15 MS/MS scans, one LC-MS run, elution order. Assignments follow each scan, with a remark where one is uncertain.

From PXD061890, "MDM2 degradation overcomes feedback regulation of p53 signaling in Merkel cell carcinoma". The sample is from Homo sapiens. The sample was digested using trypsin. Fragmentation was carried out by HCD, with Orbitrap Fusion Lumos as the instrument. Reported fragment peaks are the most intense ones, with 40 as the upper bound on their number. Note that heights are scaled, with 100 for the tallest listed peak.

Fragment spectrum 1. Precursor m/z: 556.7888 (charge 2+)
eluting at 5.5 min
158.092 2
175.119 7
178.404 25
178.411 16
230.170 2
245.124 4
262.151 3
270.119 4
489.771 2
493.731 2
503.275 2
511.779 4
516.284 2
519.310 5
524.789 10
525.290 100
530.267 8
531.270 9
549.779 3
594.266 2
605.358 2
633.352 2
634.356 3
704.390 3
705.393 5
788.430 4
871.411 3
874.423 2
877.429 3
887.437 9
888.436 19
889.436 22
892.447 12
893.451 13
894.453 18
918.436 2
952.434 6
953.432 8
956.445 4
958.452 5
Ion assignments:
| m/z | ion |
|---|---|
| 158.092 | y1-NH3 |
| 175.119 | y1 |
| 245.124 | y2-NH3 |
| 262.151 | y2 |
| 519.310 | b2 |
| 524.789 | p-CH4SO^2+ |
| 530.267 | y5-CH4SO |
| 594.266 | y5 |
| 605.358 | a3 |
| 633.352 | b3 |
| 704.390 | b4 |
Best match: (+304.21)-VDNAM(+15.99)SR (probable)
Bond coverage: 5 of 6
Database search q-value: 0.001
Order taken from the database: V1-D2

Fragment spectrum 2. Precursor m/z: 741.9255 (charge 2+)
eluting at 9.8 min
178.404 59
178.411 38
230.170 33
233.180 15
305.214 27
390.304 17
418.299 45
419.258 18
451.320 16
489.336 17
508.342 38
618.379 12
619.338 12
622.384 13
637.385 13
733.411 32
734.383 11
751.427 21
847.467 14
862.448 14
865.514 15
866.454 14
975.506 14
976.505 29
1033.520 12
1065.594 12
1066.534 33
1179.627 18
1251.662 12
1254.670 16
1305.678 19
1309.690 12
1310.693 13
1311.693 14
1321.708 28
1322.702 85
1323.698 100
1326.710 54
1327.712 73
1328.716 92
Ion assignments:
| m/z | ion |
|---|---|
| 305.214 | tag ion |
| 419.258 | b1 |
| 451.320 | y1 |
| 508.342 | y2 |
| 619.338 | b3 |
| 637.385 | y3 |
| 733.411 | p-NH3^2+ |
| 975.506 | b6 |
Best match: (+304.21)-NAENLEGK(+304.21) (probable)
Bond coverage: 5 of 7
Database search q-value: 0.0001
Order taken from the database: A2-E3, N4-L5

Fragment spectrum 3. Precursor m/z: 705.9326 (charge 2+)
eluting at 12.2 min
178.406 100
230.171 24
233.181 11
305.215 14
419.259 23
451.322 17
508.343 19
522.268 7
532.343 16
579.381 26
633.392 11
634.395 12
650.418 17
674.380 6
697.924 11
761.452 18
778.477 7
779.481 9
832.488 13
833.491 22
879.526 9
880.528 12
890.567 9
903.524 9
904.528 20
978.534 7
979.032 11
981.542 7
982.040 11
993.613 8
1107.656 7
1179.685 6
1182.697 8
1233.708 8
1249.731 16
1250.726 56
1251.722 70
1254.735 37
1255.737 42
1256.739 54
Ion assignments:
| m/z | ion |
|---|---|
| 305.215 | tag ion |
| 419.259 | b1 |
| 451.322 | y1 |
| 508.343 | y2 |
| 532.343 | b2 |
| 579.381 | y3 |
| 633.392 | b3 |
| 650.418 | y4 |
| 761.452 | b4 |
| 778.477 | y5 |
| 832.488 | b5 |
| 879.526 | y6 |
| 903.524 | b6 |
Best match: (+304.21)-NLTQAAGK(+304.21) (confident)
Bond coverage: 7 of 7
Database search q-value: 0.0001
Order taken from the database: none

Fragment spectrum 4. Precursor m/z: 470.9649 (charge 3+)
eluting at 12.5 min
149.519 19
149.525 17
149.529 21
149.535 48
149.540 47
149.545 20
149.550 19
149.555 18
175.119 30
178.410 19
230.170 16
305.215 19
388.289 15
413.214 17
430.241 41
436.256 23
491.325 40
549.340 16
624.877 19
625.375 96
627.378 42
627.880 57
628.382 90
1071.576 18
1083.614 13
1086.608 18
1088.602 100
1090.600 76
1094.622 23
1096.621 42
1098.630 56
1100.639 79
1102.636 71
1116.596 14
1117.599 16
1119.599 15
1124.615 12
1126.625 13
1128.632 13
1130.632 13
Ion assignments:
| m/z | ion |
|---|---|
| 175.119 | y1 |
| 305.215 | tag ion |
| 413.214 | y4-NH3 |
| 430.241 | y4 |
| 436.256 | b1 |
| 491.325 | b3^2+ |
| 549.340 | b2 |
Best match: (+304.21)-MLK(+304.21)PTGR (probable)
Bond coverage: 4 of 6
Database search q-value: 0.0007
Order taken from the database: P4-G6

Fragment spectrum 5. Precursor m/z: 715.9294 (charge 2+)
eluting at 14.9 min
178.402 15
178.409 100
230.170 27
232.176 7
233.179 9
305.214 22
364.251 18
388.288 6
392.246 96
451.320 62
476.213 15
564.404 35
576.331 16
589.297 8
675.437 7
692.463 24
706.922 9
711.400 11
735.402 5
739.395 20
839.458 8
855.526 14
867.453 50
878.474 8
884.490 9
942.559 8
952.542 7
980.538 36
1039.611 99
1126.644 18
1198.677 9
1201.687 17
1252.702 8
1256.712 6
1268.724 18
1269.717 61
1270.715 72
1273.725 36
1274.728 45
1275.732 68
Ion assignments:
| m/z | ion |
|---|---|
| 305.214 | tag ion |
| 364.251 | a1 |
| 392.246 | b1 |
| 451.320 | y1 |
| 476.213 | PSYQ internal |
| 564.404 | y2 |
| 576.331 | b3 |
| 589.297 | PSYQI internal |
| 675.437 | y3-NH3 |
| 692.463 | y3 |
| 706.922 | p-H2O^2+ |
| 711.400 | a4 |
| 739.395 | b4 |
| 839.458 | a5 |
| 855.526 | y4 |
| 867.453 | b5 |
| 942.559 | y5 |
| 952.542 | a6 |
| 980.538 | b6 |
| 1039.611 | y6 |
Best match: (+304.21)-SPSYQIK(+304.21) (confident)
Bond coverage: 6 of 6
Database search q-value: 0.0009
Order taken from the database: none

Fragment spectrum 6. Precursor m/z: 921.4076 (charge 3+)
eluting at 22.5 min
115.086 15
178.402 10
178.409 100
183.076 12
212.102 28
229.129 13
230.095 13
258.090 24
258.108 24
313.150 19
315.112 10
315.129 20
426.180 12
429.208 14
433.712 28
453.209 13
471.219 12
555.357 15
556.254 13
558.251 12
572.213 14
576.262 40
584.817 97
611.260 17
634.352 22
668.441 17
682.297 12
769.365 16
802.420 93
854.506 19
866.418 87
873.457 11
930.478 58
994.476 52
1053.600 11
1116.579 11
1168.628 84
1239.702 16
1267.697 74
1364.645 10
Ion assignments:
| m/z | ion |
|---|---|
| 183.076 | b2-H2O |
| 212.102 | GGP internal |
| 258.108 | b3 |
| 315.112 | GPC(+57.02) internal |
| 315.129 | b4 |
| 426.180 | PC(+57.02)PA internal |
| 433.712 | y8^2+ |
| 556.254 | y4 |
| 572.213 | b6 |
| 769.365 | y7 |
| 802.420 | y8-CH4SO |
| 866.418 | y8 |
| 873.457 | y9-CH4SO |
| 930.478 | y10-CH4SO |
| 994.476 | y10 |
| 1116.579 | y12-CH4SO |
Best match: (+42.01)-SAGGPC(+57.02)PAAAGGGPGGASC(+57.02)SVGAPGGVSM(+15.99)FR (possible)

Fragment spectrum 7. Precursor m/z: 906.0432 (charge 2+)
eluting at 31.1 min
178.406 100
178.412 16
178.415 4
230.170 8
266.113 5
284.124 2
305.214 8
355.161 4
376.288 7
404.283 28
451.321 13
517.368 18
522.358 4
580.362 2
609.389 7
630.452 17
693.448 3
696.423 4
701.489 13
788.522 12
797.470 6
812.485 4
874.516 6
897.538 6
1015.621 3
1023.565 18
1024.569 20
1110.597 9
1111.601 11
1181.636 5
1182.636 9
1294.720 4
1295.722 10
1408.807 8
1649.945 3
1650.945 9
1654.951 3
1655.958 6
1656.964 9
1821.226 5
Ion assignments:
| m/z | ion |
|---|---|
| 305.214 | tag ion |
| 376.288 | a1 |
| 404.283 | b1 |
| 451.321 | y1 |
| 517.368 | b2 |
| 522.358 | y2 |
| 609.389 | y3 |
| 630.452 | b3 |
| 696.423 | y4 |
| 701.489 | b4 |
| 788.522 | b5 |
| 797.470 | y5 |
| 897.538 | p-NH3^2+ |
| 1023.565 | y7 |
| 1024.569 | y7 isotope |
| 1110.597 | y8 |
| 1111.601 | y8 isotope |
| 1181.636 | y9 |
| 1294.720 | y10 |
Best match: (+304.21)-VILASPETSSAK(+304.21) (confident)
Bond coverage: 10 of 11
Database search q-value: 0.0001
Order taken from the database: P6-E7

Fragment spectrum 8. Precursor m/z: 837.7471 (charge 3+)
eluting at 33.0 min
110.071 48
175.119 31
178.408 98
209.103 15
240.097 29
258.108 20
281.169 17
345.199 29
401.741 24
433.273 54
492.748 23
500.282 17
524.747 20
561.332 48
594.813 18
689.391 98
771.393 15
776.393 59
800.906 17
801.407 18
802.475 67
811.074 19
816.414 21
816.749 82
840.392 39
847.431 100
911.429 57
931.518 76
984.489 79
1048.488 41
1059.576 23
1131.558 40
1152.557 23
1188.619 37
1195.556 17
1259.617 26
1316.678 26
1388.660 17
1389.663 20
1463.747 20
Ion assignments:
| m/z | ion |
|---|---|
| 110.071 | immonium H |
| 175.119 | y1 |
| 209.103 | HA internal |
| 240.097 | EQ-H2O internal |
| 258.108 | EQ internal |
| 433.273 | b1 |
| 492.748 | y8-CH4SO^2+ |
| 500.282 | y4-CH4SO |
| 524.747 | y8^2+ |
| 561.332 | b2 |
| 689.391 | b3 |
| 776.393 | y6-CH4SO |
| 800.906 | b10^2+ |
| 801.407 | b10^2+ isotope |
| 802.475 | b4 |
| 816.414 | p-CH4SO^3+ |
| 840.392 | y6 |
| 847.431 | y7-CH4SO |
| 911.429 | y7 |
| 931.518 | b5 |
| 984.489 | y8-CH4SO |
| 1048.488 | y8 |
| 1059.576 | b6 |
| 1131.558 | y9-CH4SO |
| 1188.619 | b7 |
| 1195.556 | y9 |
| 1259.617 | y10-CH4SO |
| 1316.678 | b8 |
| 1388.660 | y11-CH4SO |
| 1389.663 | y11-CH4SO isotope |
| 1463.747 | b9 |
Best match: (+304.21)-QQQLEQEQFHAFEEM(+15.99)IR (confident)
Bond coverage: 12 of 16
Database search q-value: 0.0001
Order taken from the database: F12-I16

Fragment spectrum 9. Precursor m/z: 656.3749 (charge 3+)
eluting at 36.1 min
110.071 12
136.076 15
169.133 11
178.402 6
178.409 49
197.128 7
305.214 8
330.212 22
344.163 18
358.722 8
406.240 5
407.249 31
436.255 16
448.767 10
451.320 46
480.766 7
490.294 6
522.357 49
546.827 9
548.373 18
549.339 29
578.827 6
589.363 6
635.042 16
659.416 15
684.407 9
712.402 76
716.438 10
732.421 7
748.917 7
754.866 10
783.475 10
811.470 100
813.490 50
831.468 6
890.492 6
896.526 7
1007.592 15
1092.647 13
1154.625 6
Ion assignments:
| m/z | ion |
|---|---|
| 110.071 | immonium H |
| 136.076 | immonium Y |
| 169.133 | VP-CO internal |
| 197.128 | VP internal |
| 305.214 | tag ion |
| 330.212 | y3^2+ |
| 344.163 | PVM(+15.99) internal |
| 358.722 | y4^2+ |
| 407.249 | y5^2+ |
| 436.255 | b1 |
| 448.767 | y6-CH4SO^2+ |
| 451.320 | y1 |
| 480.766 | y6^2+ |
| 522.357 | y2 |
| 546.827 | y8-CH4SO^2+ |
| 549.339 | b2 |
| 578.827 | y8^2+ |
| 635.042 | p-CH4SO^3+ |
| 659.416 | y3 |
| 684.407 | a3 |
| 712.402 | b3 |
| 716.438 | y4 |
| 783.475 | a4 |
| 811.470 | b4 |
| 813.490 | y5 |
| 896.526 | y6-CH4SO |
| 1007.592 | b6 |
| 1092.647 | y8-CH4SO |
| 1154.625 | b7 |
Best match: (+304.21)-MLYVPVM(+15.99)PGHAK(+304.21) (confident)
Bond coverage: 10 of 11
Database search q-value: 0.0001
Order taken from the database: P5-V6

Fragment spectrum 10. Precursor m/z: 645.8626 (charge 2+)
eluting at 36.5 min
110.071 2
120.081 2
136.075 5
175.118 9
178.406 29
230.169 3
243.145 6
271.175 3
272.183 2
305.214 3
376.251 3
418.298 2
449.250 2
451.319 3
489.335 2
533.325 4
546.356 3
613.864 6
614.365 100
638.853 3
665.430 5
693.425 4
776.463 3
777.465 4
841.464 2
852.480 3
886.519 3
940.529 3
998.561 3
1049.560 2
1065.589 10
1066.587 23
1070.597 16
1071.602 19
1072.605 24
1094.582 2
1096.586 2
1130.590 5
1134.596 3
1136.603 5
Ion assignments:
| m/z | ion |
|---|---|
| 120.081 | immonium F |
| 136.075 | immonium Y |
| 175.118 | y1 |
| 271.175 | y2-NH3 |
| 305.214 | tag ion |
| 376.251 | b1 |
| 489.335 | b2 |
| 546.356 | b3 |
| 613.864 | p-CH4SO^2+ |
| 665.430 | a4 |
| 693.425 | b4 |
| 776.463 | b5-CH4SO |
Best match: (+304.21)-ALGFM(+15.99)YIR (probable)
Bond coverage: 5 of 7
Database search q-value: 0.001
Order taken from the database: M5-I7

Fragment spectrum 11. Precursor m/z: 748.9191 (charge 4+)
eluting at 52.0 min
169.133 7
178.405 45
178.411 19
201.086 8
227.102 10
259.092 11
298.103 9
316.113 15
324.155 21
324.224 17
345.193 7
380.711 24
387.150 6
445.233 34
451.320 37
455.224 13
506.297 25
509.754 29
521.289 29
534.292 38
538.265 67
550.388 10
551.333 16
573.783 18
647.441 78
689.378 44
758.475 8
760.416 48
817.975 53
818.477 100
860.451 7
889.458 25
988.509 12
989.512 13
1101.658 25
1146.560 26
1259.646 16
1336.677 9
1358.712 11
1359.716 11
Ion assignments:
| m/z | ion |
|---|---|
| 201.086 | AE internal |
| 227.102 | EP internal |
| 259.092 | EE internal |
| 298.103 | EEG-H2O internal |
| 316.113 | EEG internal |
| 324.155 | PPE internal |
| 324.224 | y3^2+ |
| 387.150 | AEEG internal |
| 451.320 | y1 |
| 455.224 | PGTAQ internal |
| 521.289 | b2 |
| 534.292 | PPEPI internal |
| 550.388 | y2 |
| 551.333 | y8^2+ |
| 647.441 | y3 |
| 689.378 | b4 |
| 758.475 | y4-NH3 |
| 760.416 | b5 |
| 817.975 | y13^2+ |
| 818.477 | y13^2+ isotope |
| 889.458 | b6 |
| 1101.658 | y8 |
| 1146.560 | b9 |
| 1259.646 | b10 |
| 1358.712 | b11 |
| 1359.716 | b11 isotope |
Best match: (+304.21)-SEPAAEEGALVPPEPIPGTAQPVK(+304.21) (probable)
Bond coverage: 11 of 23
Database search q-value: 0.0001
Order taken from the database: S1-E2, P3-A4, E7-A9, P12-I16, P17-Q21

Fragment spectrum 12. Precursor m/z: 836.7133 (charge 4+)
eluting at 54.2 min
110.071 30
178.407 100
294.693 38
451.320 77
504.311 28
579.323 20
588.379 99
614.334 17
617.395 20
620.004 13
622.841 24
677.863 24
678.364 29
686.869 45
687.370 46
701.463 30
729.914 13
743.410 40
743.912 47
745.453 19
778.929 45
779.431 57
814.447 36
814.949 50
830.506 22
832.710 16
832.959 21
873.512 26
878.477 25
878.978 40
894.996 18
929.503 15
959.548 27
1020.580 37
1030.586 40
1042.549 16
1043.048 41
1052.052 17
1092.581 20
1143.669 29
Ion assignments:
| m/z | ion |
|---|---|
| 110.071 | immonium H |
| 294.693 | y2^2+ |
| 451.320 | y1 |
| 504.311 | b2 |
| 579.323 | b7^2+ |
| 588.379 | y2 |
| 617.395 | b3 |
| 622.841 | b8^2+ |
| 677.863 | b9-H2O^2+ |
| 678.364 | b9-H2O^2+ isotope |
| 686.869 | b9^2+ |
| 687.370 | b9^2+ isotope |
| 701.463 | y3 |
| 743.410 | b10^2+ |
| 743.912 | b10^2+ isotope |
| 745.453 | b4 |
| 778.929 | b11^2+ |
| 779.431 | b11^2+ isotope |
| 814.447 | b12^2+ |
| 814.949 | b12^2+ isotope |
| 830.506 | y4 |
| 873.512 | b5 |
| 878.477 | b13^2+ |
| 878.978 | b13^2+ isotope |
| 959.548 | y5 |
| 1020.580 | b6 |
| 1030.586 | y6 |
| 1042.549 | b17-H2O^2+ |
| 1043.048 | b17-NH3^2+ |
| 1092.581 | b18-NH3^2+ |
| 1143.669 | y7 |
Best match: (+304.21)-AQIQQFHSQIAAQTSASVLAEELHK(+304.21) (confident)
Bond coverage: 19 of 24
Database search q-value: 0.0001
Order taken from the database: A1-Q2, T14-V18

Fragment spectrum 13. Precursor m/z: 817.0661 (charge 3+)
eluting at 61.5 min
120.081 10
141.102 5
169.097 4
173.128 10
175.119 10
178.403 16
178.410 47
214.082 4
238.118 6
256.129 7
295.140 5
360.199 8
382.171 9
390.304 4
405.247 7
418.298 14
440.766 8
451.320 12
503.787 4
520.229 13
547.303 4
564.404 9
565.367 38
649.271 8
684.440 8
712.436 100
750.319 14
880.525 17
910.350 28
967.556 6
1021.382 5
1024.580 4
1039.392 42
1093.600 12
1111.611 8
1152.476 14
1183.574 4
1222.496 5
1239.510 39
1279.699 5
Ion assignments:
| m/z | ion |
|---|---|
| 120.081 | immonium F |
| 141.102 | PA-CO internal |
| 169.097 | PA internal |
| 175.119 | y1 |
| 238.118 | PAS-H2O internal |
| 256.129 | PAS internal |
| 360.199 | y3 |
| 390.304 | a1 |
| 418.298 | b1 |
| 520.229 | y4 |
| 565.367 | b2 |
| 649.271 | y5 |
| 684.440 | a3 |
| 712.436 | b3 |
| 750.319 | y6 |
| 880.525 | b5 |
| 910.350 | y7 |
| 967.556 | b6 |
| 1021.382 | y8-H2O |
| 1024.580 | b7 |
| 1039.392 | y8 |
| 1093.600 | b8-H2O |
| 1111.611 | b8 |
| 1152.476 | y9 |
| 1239.510 | y10 |
| 1279.699 | b10-H2O |
Best match: (+304.21)-LFFPASGSVSIEC(+57.02)TEC(+57.02)GQR (confident)
Bond coverage: 16 of 18
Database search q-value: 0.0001
Order taken from the database: P4-A5, G17-Q18

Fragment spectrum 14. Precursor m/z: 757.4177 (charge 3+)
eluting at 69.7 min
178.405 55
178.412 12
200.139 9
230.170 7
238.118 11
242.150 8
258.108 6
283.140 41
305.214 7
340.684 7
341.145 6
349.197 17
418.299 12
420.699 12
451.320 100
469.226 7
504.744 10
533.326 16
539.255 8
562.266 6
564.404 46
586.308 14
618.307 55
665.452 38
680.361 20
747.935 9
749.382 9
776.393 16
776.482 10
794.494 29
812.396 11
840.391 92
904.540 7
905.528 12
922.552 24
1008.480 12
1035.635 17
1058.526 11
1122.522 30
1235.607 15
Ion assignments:
| m/z | ion |
|---|---|
| 242.150 | LQ internal |
| 258.108 | QE internal |
| 283.140 | PAN internal |
| 305.214 | tag ion |
| 418.299 | b1 |
| 451.320 | y1 |
| 533.326 | b2 |
| 564.404 | y2 |
| 665.452 | y3 |
| 680.361 | b3 |
| 776.393 | b4-CH4SO |
| 776.482 | y4-H2O |
| 794.494 | y4 |
| 812.396 | a4 |
| 840.391 | b4 |
| 904.540 | y5-H2O |
| 905.528 | y5-NH3 |
| 922.552 | y5 |
| 1008.480 | b6 |
| 1035.635 | y6 |
| 1058.526 | b7-CH4SO |
| 1122.522 | b7 |
| 1235.607 | b8 |
Best match: (+304.21)-IDM(+15.99)C(+57.02)PANILQETLK(+304.21) (confident)
Bond coverage: 12 of 13
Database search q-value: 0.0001
Order taken from the database: P5-A6

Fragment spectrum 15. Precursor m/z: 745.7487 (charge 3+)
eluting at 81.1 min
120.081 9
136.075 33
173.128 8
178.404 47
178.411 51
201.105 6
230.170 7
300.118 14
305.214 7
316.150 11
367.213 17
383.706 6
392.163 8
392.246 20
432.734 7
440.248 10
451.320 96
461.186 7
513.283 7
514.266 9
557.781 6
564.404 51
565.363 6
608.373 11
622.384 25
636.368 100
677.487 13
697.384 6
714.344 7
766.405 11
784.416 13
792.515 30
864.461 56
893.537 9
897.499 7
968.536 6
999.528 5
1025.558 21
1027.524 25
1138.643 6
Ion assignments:
| m/z | ion |
|---|---|
| 120.081 | immonium F |
| 136.075 | immonium Y |
| 305.214 | tag ion |
| 316.150 | TVD internal |
| 392.163 | PMY internal |
| 392.246 | b1 |
| 451.320 | y1 |
| 564.404 | y2 |
| 608.373 | a3 |
| 636.368 | b3 |
| 677.487 | y3 |
| 792.515 | y4 |
| 864.461 | b5 |
| 999.528 | a6 |
| 1027.524 | b6 |
Best match: (+304.21)-SPFPMYSETVDLIK(+304.21) (confident)
Bond coverage: 8 of 13
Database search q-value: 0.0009
Order taken from the database: P2-F3, P4-M5, S7-V10